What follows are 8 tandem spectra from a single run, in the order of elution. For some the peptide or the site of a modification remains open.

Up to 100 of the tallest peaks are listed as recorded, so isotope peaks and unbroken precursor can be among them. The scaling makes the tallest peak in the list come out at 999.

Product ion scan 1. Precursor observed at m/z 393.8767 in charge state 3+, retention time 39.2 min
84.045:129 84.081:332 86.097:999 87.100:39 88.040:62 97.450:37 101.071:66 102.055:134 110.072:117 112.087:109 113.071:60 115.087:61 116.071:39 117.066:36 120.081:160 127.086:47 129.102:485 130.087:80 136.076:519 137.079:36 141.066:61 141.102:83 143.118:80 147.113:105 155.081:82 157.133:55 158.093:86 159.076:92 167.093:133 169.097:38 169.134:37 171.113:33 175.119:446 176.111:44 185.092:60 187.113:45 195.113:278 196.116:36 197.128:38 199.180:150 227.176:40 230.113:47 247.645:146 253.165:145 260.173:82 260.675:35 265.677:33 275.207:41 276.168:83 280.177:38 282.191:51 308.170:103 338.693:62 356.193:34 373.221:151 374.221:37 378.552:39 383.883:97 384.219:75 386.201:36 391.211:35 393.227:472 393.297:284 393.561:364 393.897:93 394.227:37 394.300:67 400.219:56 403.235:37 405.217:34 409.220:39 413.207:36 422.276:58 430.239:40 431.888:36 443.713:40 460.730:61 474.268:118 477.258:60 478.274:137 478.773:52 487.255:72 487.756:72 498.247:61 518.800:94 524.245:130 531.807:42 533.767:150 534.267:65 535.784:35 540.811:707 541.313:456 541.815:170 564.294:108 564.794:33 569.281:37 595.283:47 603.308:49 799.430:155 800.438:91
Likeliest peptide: [Carbamidomethyl]-HLTDAYFKK (tentative); else H[Carbamidomethyl]LTDAYFKK (speculative)
The site of the modification is ambiguous.
Peaks accounted for for the first candidate: 86.10 (immonium L/I), 136.08 (immonium Y), 129.10 (y1-H2O), 84.08 (immonium K-NH3), 120.08 (immonium F), 167.09 (a1), 524.25 (b4), 110.07 (immonium H), 147.11 (y1), 308.17 (b2), 130.09 (y1-NH3), 88.04 (immonium D), 422.28 (y3), 595.28 (b5), 275.21 (y2), 87.10 (immonium L/I iso1), 409.22 (b3), 280.18 (a2), 137.08 (immonium Y iso1), 386.20 (y6++), 391.21 (b3-H2O)

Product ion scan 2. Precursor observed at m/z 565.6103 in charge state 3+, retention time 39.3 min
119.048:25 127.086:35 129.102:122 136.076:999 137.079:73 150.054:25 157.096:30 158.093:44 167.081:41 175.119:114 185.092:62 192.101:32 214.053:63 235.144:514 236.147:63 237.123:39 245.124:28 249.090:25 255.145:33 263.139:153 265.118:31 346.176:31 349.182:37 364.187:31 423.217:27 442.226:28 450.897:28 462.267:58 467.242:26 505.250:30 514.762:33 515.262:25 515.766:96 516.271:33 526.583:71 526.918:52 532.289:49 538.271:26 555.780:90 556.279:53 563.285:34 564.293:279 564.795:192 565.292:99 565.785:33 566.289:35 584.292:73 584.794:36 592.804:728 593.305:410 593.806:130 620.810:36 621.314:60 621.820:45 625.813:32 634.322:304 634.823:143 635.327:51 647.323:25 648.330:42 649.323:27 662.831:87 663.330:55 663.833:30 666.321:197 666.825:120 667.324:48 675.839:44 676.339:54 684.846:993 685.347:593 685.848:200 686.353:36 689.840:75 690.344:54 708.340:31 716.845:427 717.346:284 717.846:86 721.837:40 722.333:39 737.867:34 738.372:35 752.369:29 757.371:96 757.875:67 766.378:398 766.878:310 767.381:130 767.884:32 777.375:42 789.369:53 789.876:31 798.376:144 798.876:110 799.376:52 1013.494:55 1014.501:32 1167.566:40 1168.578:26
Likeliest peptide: VYTM[Oxidation]GPPREE[Carbamidomethyl]LSSR (fair)
Peaks accounted for: 136.08 (immonium Y), 684.85 (y12-CH4SO++), 592.80 (y10++), 685.35 (y12-CH4SO++ iso1), 235.14 (a2), 716.85 (y12++), 593.31 (y10++ iso1), 766.38 (y13-CH4SO++), 766.88 (y13-CH4SO++ iso1), 634.32 (y11-CH4SO++), 717.35 (y12++ iso1), 685.85 (y12-CH4SO++ iso2), 666.32 (y11++), 263.14 (b2), 798.38 (y13++), 634.82 (y11-CH4SO++ iso1), 593.81 (y10++ iso2), 767.38 (y13-CH4SO++ iso2), 666.83 (y11++ iso1), 175.12 (y1), 798.88 (y13++ iso1), 515.77 (y8++), 555.78 (y9-NH3++), 717.85 (y12++ iso2), 137.08 (immonium Y iso1), 584.29 (y10-NH3++), 236.15 (a2 iso1), 462.27 (y4), 1013.49 (y8-NH3), 789.37 (y13-H2O++), 556.28 (y9-NH3++ iso1), 799.38 (y13++ iso2), 635.33 (y11-CH4SO++ iso2), 667.32 (y11++ iso2), 158.09 (y1-NH3), 648.33 (y5), 777.38 (y6), 1167.57 (y10-NH3), 237.12 (internal YT-CO), 349.18 (y3), 584.79 (y10-NH3++ iso1), 686.35 (y12-CH4SO++ iso3), 516.27 (y8++ iso1), 767.88 (y13-CH4SO++ iso3), 1014.50 (y8-NH3 iso1), 346.18 (b3-H2O), 789.88 (y13-H2O++ iso1), 364.19 (b3), 265.12 (internal YT), 708.34 (b12-H2O++), 1168.58 (y10-NH3 iso1), 467.24 (y7++), 249.09 (internal TM[Oxidation])

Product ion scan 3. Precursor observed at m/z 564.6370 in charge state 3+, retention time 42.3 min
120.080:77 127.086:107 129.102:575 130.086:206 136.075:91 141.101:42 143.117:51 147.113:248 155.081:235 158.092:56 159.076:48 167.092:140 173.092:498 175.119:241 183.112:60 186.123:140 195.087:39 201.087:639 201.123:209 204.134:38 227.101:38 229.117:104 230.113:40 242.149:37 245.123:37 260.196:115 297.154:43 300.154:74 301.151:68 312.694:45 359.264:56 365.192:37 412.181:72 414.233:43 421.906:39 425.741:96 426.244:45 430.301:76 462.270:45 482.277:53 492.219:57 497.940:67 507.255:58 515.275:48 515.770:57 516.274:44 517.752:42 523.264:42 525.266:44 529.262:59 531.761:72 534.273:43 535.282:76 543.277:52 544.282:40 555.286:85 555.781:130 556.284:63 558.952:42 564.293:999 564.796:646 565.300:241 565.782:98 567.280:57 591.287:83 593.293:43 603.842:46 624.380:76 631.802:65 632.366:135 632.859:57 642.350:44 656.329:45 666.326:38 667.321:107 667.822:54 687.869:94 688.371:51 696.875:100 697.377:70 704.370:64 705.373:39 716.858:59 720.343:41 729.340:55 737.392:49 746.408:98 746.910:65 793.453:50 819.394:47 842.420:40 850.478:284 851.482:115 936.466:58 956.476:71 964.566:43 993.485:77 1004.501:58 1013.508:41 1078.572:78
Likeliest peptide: AEVEGKDLPEH[Carbamidomethyl]AVLK (good)
Mods: carbamidomethylation on H11
Calculated mass: 1690.8890 Da
Peaks accounted for: 201.09 (b2), 129.10 (y1-H2O), 173.09 (a2), 850.48 (y7), 147.11 (y1), 201.12 (internal EV-CO), 130.09 (y1-NH3), 186.12 (internal GK), 260.20 (y2), 851.48 (y7 iso1), 667.32 (b12++), 229.12 (internal EV), 696.88 (y12++), 746.41 (y13++), 425.74 (y7++), 687.87 (y12-H2O++), 591.29 (internal PEH[Carbamidomethyl]AV), 430.30 (y4), 624.38 (y5), 300.15 (b3), 697.38 (y12++ iso1), 301.15 (internal GKD), 497.94 (y13+++), 631.80 (b11++), 746.91 (y13++ iso1), 704.37 (internal PEH[Carbamidomethyl]AVL), 716.86 (b13++), 492.22 (internal PEH[Carbamidomethyl]A), 359.26 (y3), 729.34 (b7), 667.82 (b12++ iso1), 688.37 (y12-H2O++ iso1), 603.84 (y10++), 426.24 (y7++ iso1), 312.69 (y5++), 414.23 (internal VEGK), 842.42 (b8), 705.37 (internal PEH[Carbamidomethyl]AVL iso1), 227.10 (internal PE), 365.19 (internal H[Carbamidomethyl]AV)

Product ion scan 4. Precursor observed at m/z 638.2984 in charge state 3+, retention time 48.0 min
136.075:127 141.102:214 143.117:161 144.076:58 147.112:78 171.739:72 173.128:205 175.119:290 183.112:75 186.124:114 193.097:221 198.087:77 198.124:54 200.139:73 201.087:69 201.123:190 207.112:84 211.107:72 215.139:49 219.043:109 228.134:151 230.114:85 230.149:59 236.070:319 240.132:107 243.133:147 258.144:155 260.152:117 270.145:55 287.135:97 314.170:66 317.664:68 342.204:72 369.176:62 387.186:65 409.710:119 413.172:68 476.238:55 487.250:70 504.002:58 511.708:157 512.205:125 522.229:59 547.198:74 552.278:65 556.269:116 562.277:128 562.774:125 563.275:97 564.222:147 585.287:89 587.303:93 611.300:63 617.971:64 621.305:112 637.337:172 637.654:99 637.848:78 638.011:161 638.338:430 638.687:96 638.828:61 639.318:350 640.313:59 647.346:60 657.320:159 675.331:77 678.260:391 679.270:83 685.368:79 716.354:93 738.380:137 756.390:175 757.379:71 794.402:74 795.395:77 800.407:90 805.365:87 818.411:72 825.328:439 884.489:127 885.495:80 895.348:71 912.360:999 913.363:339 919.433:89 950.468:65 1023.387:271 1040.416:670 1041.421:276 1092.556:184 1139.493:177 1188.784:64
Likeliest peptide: VTQGTTSVVQSFNRGD[Carbamidomethyl]C[Carbamidomethyl] (fair)
Peaks accounted for: 912.36 (y7), 1040.42 (y8), 825.33 (y6), 678.26 (y5), 913.36 (y7 iso1), 1041.42 (y8 iso1), 1023.39 (y8-NH3), 173.13 (a2), 201.12 (b2), 1139.49 (y9), 756.39 (b8-H2O), 657.32 (b7-H2O), 511.71 (y8-H2O++), 228.13 (internal VQ), 564.22 (y4), 512.21 (y8-H2O++ iso1), 287.14 (internal TQG), 230.11 (internal TQ), 675.33 (b7), 183.11 (b2-H2O), 547.20 (y4-NH3), 200.14 (internal VQ-CO), 757.38 (b8-NH3), 487.25 (b5), 413.17 (y6++), 369.18 (b4-NH3)

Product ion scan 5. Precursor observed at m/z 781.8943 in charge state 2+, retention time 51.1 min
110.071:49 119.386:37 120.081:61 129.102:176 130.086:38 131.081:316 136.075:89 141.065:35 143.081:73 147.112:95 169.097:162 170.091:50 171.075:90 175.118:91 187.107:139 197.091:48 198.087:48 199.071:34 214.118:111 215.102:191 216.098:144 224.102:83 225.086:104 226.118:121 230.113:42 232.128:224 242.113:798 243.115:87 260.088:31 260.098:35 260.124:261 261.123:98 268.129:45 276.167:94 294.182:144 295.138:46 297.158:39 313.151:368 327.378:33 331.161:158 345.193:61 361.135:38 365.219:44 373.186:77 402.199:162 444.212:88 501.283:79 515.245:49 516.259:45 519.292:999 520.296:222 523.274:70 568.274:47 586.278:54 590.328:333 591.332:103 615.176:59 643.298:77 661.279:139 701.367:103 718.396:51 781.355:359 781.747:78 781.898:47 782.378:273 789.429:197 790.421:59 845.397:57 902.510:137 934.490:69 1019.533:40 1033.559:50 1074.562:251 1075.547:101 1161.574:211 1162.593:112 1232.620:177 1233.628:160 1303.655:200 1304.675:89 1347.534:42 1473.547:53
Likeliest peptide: [Carbamidomethyl]-TTAASGDLAQAPGAFK (fair)
Peaks accounted for: 519.29 (y5), 242.11 (b2-H2O), 313.15 (b3-H2O), 590.33 (y6), 131.08 (a1), 260.12 (b2), 1074.56 (y11), 232.13 (a2), 520.30 (y5 iso1), 1161.57 (y12), 1303.66 (y14), 789.43 (y8), 1232.62 (y13), 129.10 (y1-H2O), 402.20 (b4), 169.10 (internal AP), 1233.63 (y13 iso1), 331.16 (b3), 216.10 (internal ASG), 294.18 (y2), 661.28 (b7), 902.51 (y9), 226.12 (internal APG), 701.37 (y7-NH3), 591.33 (y6 iso1), 147.11 (y1), 243.12 (b2-H2O iso1), 373.19 (internal PGAF), 143.08 (internal AA), 120.08 (immonium F), 845.40 (b9), 718.40 (y7), 198.09 (internal ASG-H2O), 781.90 (parent++), 365.22 (y3), 230.11 (internal AAS), 297.16 (internal QAP), 130.09 (y1-NH3), 260.09 (internal SGD)

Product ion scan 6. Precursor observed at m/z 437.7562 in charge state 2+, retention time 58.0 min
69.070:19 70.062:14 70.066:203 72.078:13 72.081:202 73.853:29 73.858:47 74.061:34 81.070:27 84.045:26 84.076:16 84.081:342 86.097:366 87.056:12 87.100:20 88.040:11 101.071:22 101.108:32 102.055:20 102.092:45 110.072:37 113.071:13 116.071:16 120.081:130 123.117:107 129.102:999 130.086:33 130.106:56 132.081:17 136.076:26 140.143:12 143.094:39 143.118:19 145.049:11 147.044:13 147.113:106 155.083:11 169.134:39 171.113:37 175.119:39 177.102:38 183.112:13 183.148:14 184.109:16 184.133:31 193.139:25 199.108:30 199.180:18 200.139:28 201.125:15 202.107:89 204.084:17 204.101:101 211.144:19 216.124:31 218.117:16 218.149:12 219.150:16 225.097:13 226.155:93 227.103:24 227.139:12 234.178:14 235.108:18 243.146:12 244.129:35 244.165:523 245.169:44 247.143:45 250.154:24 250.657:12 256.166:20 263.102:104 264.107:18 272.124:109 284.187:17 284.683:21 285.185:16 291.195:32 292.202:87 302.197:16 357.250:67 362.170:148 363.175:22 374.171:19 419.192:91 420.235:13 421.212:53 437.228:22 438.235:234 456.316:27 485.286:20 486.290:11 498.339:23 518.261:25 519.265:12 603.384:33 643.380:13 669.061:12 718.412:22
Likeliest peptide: [Carbamidomethyl]-VDFVIPK (good)
Mods: carbamidomethylation on the N-terminus
Calculated mass: 873.4960 Da
Peaks accounted for: 129.10 (a1), 244.17 (y2), 86.10 (immonium L/I), 84.08 (immonium K-NH3), 70.07 (immonium P), 72.08 (immonium V), 362.17 (internal DFV), 120.08 (immonium F), 272.12 (b2), 147.11 (y1), 263.10 (internal DF), 226.16 (y2-H2O), 419.19 (b3), 357.25 (y3), 130.11 (a1 iso1), 247.14 (internal FV), 245.17 (y2 iso1), 244.13 (a2), 130.09 (y1-NH3), 603.38 (y5), 101.11 (immonium K), 456.32 (y4), 518.26 (b4), 363.18 (internal DFV iso1), 718.41 (y6), 87.10 (immonium L/I iso1), 211.14 (internal IP), 235.11 (internal DF-CO), 264.11 (internal DF iso1), 219.15 (internal FV-CO), 302.20 (y5++), 183.15 (internal IP-CO), 227.14 (y2-NH3), 519.27 (b4 iso1), 88.04 (immonium D)

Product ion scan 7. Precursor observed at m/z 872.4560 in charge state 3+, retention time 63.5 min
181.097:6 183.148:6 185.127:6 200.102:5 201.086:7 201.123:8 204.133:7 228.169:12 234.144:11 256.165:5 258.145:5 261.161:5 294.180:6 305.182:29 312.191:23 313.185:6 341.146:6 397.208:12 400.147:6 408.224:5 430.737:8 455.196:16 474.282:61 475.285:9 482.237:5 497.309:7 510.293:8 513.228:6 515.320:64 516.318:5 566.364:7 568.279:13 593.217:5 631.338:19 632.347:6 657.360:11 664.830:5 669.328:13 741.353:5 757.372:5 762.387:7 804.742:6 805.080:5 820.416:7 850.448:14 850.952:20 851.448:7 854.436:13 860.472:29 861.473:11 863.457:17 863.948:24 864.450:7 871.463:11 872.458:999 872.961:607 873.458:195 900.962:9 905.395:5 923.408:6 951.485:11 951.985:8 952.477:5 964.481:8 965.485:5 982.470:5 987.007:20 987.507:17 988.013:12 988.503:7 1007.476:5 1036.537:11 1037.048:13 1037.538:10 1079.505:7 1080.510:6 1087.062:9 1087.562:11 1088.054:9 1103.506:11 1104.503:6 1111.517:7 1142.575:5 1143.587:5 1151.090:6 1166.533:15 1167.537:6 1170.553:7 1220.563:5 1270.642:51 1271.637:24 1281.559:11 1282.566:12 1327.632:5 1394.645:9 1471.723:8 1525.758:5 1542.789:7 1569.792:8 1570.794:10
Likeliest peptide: LAQQTVATGVVNIDEVDPEGRFVR via the M+2 peak (fair); else LAQQ[Deamidated]TVATGVVNIDEVDPEGRFVR via the M+1 peak (speculative)
A deamidated peptide is hard to tell from a heavier isotope of the unmodified one.
Peaks accounted for for the first candidate: 860.47 (y7), 987.01 (y18++), 987.51 (y18++ iso1), 1037.05 (y19++ iso1), 988.01 (y18++ iso2), 1087.56 (y20++ iso1), 951.49 (y17++), 861.47 (y7 iso1), 1036.54 (y19++), 1087.06 (y20++), 900.96 (y16++), 430.74 (y7++), 951.99 (y17++ iso1), 185.13 (b2), 1151.09 (y21++), 313.19 (b3), 1142.58 (y21-NH3++)

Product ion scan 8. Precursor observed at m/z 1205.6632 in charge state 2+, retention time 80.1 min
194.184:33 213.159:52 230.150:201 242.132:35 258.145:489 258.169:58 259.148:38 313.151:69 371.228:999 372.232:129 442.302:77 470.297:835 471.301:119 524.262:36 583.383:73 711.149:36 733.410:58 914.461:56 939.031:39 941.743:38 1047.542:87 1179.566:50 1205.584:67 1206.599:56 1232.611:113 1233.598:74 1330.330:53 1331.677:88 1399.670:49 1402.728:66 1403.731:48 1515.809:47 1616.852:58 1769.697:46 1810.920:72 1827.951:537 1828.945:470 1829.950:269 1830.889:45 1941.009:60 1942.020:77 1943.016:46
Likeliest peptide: [Carbamidomethyl]-SLLVIPNTLAVNAAQDSTDLVAK (fair)
Peaks accounted for: 371.23 (b3), 470.30 (b4), 1827.95 (y18), 258.15 (b2), 1828.95 (y18 iso1), 1829.95 (y18 iso2), 230.15 (a2), 372.23 (b3 iso1), 471.30 (b4 iso1), 1232.61 (y12), 1331.68 (y13), 1047.54 (y10), 1942.02 (y19 iso1), 442.30 (a4), 583.38 (b5), 1810.92 (y18-NH3), 313.15 (internal PNT), 1402.73 (y14), 1941.01 (y19), 733.41 (y7), 1616.85 (y16), 213.16 (internal LV), 1403.73 (y14 iso1), 1515.81 (y15), 1943.02 (y19 iso2), 259.15 (b2 iso1)

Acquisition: Derived from Mus musculus. Forebrain lysate co-immunoprecipitated with Ythdf2 antibody or IgG on Protein A/G Dynabeads; SDS-PAGE, in-gel reduction, alkylation and trypsin/Lys-C digestion; C18 cleanup; nanoLC (PepMap C18, 50 cm) on a Q Exactive Plus. Conditions of this sample: strain: C57BL/6; material: forebrain; time: postnatal day 0; genotype: Mettl14 conditional knockout (Nestin-Cre); treatment: Ythdf2 antibody pull-down; extract: co-immunoprecipitation, in-gel digest. Enzyme: trypsin. Which instrument and fragmentation? Q Exactive Plus and HCD.